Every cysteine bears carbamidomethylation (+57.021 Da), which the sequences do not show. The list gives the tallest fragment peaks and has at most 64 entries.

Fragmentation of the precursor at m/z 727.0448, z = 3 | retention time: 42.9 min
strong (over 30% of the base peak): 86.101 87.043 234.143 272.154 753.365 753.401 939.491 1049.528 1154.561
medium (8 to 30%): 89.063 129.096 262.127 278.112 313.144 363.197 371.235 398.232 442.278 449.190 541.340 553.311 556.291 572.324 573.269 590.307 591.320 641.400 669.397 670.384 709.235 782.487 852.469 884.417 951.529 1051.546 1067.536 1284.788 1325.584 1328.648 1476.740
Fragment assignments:
* 234.143 = y2+
* 278.112 = internal YN
* 371.235 = b4+
* 590.307 = y5+
* 641.400 = a7+
* 669.397 = b7+
* 753.365 = y6+
* 782.487 = b8+
* 939.491 = y8+
* 1049.528 = y9-H2O+
* 1067.536 = y9+
* 1154.561 = y10+
Best candidate: TGLVQGIIDQSQSVYNELSK (good, 90%)
Monoisotopic mass: 2178.1168 Da
Error: -2.0 ppm
Bond coverage: 9 of 19
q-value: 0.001
Order not shown by the fragments: T1-V4, Q5-I7, D9-Q10, S13-V14, N16-L18, S19-K20

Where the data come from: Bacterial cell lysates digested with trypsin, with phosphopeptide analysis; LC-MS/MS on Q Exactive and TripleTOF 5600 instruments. The sample: organism: Helicobacter pylori. The peptides come from proteins digested with trypsin.